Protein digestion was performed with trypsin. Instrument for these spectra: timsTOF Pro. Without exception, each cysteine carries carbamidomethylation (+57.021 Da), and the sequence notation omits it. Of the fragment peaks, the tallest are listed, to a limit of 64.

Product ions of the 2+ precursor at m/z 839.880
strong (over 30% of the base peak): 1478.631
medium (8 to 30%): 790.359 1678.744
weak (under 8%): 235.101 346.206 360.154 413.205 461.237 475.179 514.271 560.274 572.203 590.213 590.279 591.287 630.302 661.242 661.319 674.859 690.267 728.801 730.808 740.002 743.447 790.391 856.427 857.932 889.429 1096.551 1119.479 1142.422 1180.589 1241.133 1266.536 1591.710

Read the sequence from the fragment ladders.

Charge 2+ and m/z 839.880 put the neutral mass of the precursor at 1677.745 Da.

y series, C-terminal end first, starting from the mass of water plus a proton (19.018):
y? 346.206: +327.188 = a gap that this step does not resolve
y? 461.237: +115.031 = D
y? 590.279: +129.042 = E
y? 661.319: +71.040 = A
y? 790.359: +129.040 = E
y? 889.429: +99.070 = V
y? 1119.479: +230.050 = a gap consistent with D + D
y? 1266.536: +147.057 = F
y? 1478.631: +212.095 = a gap that may be D + P (this step gives no order)
y? 1591.710: +113.079 = L/I
Interval from the last y ion to the full peptide (MH+): 87.04 = S

Starting from a proton (1.007), the b series reads from the N-terminus:
b? 413.205: +412.198 = a gap that this step does not resolve
b? 560.274: +147.069 = F

Result: SL<212.095>F<230.050>VEAED<327.188>, incomplete where a mass is shown. Any L could be I.

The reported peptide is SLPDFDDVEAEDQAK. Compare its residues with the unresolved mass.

The gap of 212.095 is PD, calculated 212.080.
The gap of 230.050 is DD, calculated 230.054.
The gap of 327.188 is QAK, calculated 327.191.
Whole peptide: calculated 1677.737 Da, measured 1677.745.

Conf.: 99%
Marked peaks: 346.206 -> y3, 461.237 -> y4, 590.279 -> y5, 661.319 -> y6, 790.359 -> y7, 889.429 -> y8, 1119.479 -> y10, 1266.536 -> y11, 1478.631 -> y13, 1591.710 -> y14, 413.205 -> b4, 560.274 -> b5, 730.808 -> y13-H2O 2+, 1678.744 -> precursor, 360.154 -> PDF internal, 590.213 -> PDFDD internal